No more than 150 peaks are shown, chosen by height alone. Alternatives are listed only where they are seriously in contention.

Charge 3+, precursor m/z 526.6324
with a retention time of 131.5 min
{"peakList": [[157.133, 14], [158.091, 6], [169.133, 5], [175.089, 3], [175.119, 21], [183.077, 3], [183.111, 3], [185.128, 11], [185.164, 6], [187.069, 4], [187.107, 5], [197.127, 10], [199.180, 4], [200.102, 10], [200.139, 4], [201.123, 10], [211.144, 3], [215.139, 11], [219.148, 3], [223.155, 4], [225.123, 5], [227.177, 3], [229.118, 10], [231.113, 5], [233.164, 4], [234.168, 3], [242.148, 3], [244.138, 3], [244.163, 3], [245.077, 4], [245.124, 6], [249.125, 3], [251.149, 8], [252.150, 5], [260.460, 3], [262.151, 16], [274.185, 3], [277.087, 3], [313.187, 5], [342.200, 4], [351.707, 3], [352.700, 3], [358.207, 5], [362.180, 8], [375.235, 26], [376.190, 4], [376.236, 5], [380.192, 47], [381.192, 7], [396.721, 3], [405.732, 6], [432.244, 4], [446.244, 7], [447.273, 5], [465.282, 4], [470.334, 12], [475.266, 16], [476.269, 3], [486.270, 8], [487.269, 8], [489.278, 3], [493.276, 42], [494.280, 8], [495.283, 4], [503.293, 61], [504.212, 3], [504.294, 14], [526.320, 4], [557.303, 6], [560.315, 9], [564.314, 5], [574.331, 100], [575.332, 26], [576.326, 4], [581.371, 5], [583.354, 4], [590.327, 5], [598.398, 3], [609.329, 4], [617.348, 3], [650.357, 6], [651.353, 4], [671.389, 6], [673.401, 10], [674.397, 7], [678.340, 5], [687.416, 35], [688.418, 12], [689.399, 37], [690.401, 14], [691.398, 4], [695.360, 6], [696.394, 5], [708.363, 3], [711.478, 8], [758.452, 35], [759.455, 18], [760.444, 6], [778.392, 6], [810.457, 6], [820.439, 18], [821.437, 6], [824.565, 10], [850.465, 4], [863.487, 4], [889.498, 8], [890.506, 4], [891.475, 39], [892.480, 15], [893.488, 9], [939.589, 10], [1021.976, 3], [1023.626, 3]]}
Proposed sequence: ELHIPVMALAQLSR 99%
Formula: C70H120N20O19S
Matched intensity: 75%
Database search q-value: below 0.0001
Protein: Replicative DNA helicase (dnaB, O67450)
Organism: Aquifex aeolicus
Matched peaks: int. AL-CO at 157.133, y1-NH3 at 158.091, int. PV-CO at 169.133, y1 at 175.119, int. LS-H2O at 183.111, int. AL at 185.128, int. PV at 197.127, int. AQ at 200.102, int. LS at 201.123, int. IP at 211.144, a2 at 215.139, int. LH-CO at 223.155, b2-H2O at 225.123, int. QL at 242.148, y2-H2O at 244.138, y2-NH3 at 245.124, int. LH at 251.149, y4++ at 252.150, y2 at 262.151, int. LAQ at 313.187, y3-NH3 at 358.207, b3-H2O at 362.180, y3 at 375.235, y3 iso1 at 376.236, b3 at 380.192, b8++ at 446.244, int. HIPV at 447.273, a4 at 465.282, b4-H2O at 475.266, b4-H2O iso1 at 476.269, y4-NH3 at 486.270, b4 at 493.276, b4 iso1 at 494.280, b4 iso2 at 495.283, y4 at 503.293, y4 iso1 at 504.294, y5-NH3 at 557.303, y5 at 574.331, y5 iso1 at 575.332, b5 at 590.327, b12-NH3++ at 650.357, b6-H2O at 671.389, y6 at 687.416, y6 iso1 at 688.418, b6 at 689.399, b6 iso1 at 690.401, b6 iso2 at 691.398, y7 at 758.452, y7 iso1 at 759.455, b7 at 820.439, b7 iso1 at 821.437, y8 at 889.498, y8 iso1 at 890.506, b8 at 891.475, b8 iso1 at 892.480, b8 iso2 at 893.488

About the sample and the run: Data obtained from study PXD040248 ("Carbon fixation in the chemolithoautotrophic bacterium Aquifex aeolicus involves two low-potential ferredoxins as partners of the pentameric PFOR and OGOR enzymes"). Taxon: Aquifex aeolicus. Sample conditions: strain: VF5; material: cells; medium: SME mineral medium with thiosulfate under H2/CO2; time: late exponential phase; extract: total protein extract (5% SDS), S-Trap digestion. Digest: trypsin. These are HCD spectra acquired on Q Exactive.